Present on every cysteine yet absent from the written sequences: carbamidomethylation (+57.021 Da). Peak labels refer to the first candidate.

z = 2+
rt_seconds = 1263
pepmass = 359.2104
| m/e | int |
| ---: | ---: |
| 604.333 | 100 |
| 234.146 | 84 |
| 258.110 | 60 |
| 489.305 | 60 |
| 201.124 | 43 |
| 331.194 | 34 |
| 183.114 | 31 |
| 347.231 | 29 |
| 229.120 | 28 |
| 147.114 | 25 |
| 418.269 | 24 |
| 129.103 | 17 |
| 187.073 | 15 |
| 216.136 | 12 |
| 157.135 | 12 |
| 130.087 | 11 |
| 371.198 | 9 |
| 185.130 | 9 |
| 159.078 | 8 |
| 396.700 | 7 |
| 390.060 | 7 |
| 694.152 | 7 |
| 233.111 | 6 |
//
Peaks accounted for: 147.114 is y1, 234.146 is y2, 347.231 is y3, 418.269 is y4, 489.305 is y5, 604.333 is y6, 229.120 is b2, 371.198 is b4, 129.103 is y1-H2O, 130.087 is y1-NH3, 216.136 is y2-H2O, 201.124 is a2, 157.135 is internal-AI-CO, 159.078 is internal-DA-CO, 185.130 is internal-AI, 187.073 is internal-DA, 258.110 is internal-DAA
Best hit: LDAAISK 0.99
PTMs: none
Elemental formula: C31H56N8O11
Theoretical neutral mass: 716.4069 Da
Intensity explained: 86%
Backbone bonds with an ion: 6 of 6
Measured neutral mass: 716.406 Da
Peptide ends: one end was not made by the enzyme
Residues the ladder does not order: none

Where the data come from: Enzymatic digestion was performed using trypsin. Instrument: Orbitrap Exploris 480; fragmentation: HCD.